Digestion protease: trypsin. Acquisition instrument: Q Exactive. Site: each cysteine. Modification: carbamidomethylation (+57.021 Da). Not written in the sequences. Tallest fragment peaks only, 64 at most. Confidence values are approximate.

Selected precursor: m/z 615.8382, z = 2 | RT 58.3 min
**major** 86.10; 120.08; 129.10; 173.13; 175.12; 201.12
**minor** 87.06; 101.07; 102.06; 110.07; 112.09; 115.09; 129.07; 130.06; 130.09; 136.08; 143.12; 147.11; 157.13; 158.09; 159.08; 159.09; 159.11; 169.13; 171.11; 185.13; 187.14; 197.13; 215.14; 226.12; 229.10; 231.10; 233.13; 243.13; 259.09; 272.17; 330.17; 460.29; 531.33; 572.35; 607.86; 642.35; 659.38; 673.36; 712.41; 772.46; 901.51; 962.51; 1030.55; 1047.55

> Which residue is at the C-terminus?
Arginine (R)

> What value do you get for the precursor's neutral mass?
Computed: 1229.662 Da. Method: (m/z − 1.00728) × 2.

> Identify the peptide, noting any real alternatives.
#1 SLEEIQAAITR (very high)

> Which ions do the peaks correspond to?
m/z 175.12: y1+
m/z 460.29: y4+
m/z 531.33: y5+
m/z 659.38: y6+
m/z 772.46: y7+
m/z 901.51: y8+
m/z 1030.55: y9+
m/z 201.12: b2+
m/z 330.17: b3+
m/z 158.09: y1-NH3+
m/z 642.35: y6-NH3+
m/z 173.13: a2+
m/z 157.13: int AI-CO
m/z 185.13: int AI
m/z 187.14: int IT-CO
m/z 197.13: int IT-H2O
m/z 215.14: int IT
m/z 231.10: int EE-CO
m/z 243.13: int LE
m/z 259.09: int EE
m/z 86.10: imm(L/I)
m/z 101.07: imm(Q)
m/z 102.06: imm(E)
m/z 112.09: imm(R-NH3)

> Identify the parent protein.
Putative sugar transporter ERD6-like 13 (At3g20460, Q9LTP6), residues 478 to 488 (other genes whose proteins hold it: 1).

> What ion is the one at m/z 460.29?
Assignment for m/z 460.29: y4+, i.e. the last 4 residues (AITR), charge 1+.

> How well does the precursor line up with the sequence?
Error in ppm: +0.2 (calculated m/z 615.8381).

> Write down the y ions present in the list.
y1, y4, y5, y6, y7, y8 and y9.